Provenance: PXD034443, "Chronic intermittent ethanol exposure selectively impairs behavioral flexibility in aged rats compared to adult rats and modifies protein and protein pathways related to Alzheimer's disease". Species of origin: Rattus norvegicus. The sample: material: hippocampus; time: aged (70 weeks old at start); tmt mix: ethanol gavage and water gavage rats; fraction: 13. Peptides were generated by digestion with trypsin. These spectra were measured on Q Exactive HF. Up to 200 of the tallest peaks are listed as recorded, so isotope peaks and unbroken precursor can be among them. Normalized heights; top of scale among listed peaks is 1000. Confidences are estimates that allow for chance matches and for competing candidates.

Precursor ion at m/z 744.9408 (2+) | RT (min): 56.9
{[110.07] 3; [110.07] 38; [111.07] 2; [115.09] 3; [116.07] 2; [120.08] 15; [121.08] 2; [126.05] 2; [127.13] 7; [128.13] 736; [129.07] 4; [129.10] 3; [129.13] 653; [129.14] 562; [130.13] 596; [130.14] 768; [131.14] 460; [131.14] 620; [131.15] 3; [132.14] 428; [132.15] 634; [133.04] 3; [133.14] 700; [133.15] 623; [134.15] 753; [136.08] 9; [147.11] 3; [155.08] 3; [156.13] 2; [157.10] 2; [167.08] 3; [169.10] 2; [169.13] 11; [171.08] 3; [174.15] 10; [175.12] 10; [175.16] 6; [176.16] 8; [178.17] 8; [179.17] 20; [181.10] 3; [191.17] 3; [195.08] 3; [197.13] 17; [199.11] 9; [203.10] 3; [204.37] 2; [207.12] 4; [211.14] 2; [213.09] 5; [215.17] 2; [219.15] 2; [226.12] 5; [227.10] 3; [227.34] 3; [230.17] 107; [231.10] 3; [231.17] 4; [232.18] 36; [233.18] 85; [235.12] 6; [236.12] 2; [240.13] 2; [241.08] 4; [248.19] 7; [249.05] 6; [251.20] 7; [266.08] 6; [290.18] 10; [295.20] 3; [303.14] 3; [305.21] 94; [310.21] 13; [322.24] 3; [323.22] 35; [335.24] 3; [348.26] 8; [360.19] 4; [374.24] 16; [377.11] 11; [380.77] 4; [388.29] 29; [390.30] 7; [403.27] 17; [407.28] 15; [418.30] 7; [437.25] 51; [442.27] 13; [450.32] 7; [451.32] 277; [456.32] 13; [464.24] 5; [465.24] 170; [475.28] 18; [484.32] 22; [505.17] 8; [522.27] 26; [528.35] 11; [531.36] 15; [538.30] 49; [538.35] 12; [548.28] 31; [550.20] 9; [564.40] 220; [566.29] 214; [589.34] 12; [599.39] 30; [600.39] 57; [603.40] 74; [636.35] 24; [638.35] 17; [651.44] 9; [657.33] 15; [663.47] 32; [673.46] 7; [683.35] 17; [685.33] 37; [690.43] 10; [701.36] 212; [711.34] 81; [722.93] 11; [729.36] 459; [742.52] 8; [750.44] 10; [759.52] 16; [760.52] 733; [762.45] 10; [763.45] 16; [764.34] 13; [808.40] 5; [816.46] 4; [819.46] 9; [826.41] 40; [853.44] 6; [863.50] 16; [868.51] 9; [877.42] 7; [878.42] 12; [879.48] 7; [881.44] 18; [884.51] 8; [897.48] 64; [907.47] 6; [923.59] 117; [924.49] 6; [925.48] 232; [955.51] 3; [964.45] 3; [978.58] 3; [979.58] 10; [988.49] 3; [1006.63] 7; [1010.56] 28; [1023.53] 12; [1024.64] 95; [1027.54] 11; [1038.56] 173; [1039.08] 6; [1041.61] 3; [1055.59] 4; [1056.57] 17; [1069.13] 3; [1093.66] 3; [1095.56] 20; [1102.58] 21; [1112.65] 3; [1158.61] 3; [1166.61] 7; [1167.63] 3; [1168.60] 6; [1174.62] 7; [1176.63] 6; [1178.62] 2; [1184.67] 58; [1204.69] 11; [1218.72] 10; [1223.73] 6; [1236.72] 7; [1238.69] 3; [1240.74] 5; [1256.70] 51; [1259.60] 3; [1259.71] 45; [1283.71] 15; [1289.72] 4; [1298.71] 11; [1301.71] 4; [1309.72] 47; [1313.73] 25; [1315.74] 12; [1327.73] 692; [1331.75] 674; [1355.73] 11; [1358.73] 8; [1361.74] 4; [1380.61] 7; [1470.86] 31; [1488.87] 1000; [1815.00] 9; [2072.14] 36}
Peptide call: (+304.21)-C(+57.02)TYPVLK(+304.21) (99%)
Molecular formula: C56[13C]14H115N11[15N]4O17S | Monoisotopic mass: 1487.8667 Da | Share of listed intensity explained: 79% | Protein: Kv channel-interacting protein 4 (Kcnip4, Q99MG9) | Taxon: Rattus norvegicus | Order not shown by the fragments: none
Annotation:
m/z 127.13: tag reporter
m/z 128.13: tag reporter
m/z 129.13: tag reporter
m/z 129.14: tag reporter
m/z 130.13: tag reporter
m/z 130.14: tag reporter
m/z 131.14: tag reporter
m/z 131.14: tag reporter
m/z 132.14: tag reporter
m/z 132.15: tag reporter
m/z 133.04: Imm-C(cam)
m/z 133.14: tag reporter
m/z 133.15: tag reporter
m/z 134.15: tag reporter
m/z 136.08: Imm-Y
m/z 169.13: internal-PV-CO
m/z 197.13: internal-PV
m/z 305.21: cleaved tag
m/z 310.21: internal-PVL
m/z 360.19: internal-YPV
m/z 380.77: y4++
m/z 437.25: a1
m/z 451.32: y1
m/z 465.24: b1
m/z 538.30: a2
m/z 548.28: b2-H2O
m/z 564.40: y2
m/z 566.29: b2
m/z 663.47: y3
m/z 701.36: a3
m/z 711.34: b3-H2O
m/z 729.36: b3
m/z 760.52: y4
m/z 808.40: b4-H2O
m/z 826.41: b4
m/z 897.48: a5
m/z 907.47: b5-H2O
m/z 923.59: y5
m/z 925.48: b5
m/z 1006.63: y6-H2O
m/z 1010.56: a6
m/z 1024.64: y6
m/z 1038.56: b6
m/z 1488.87: precursor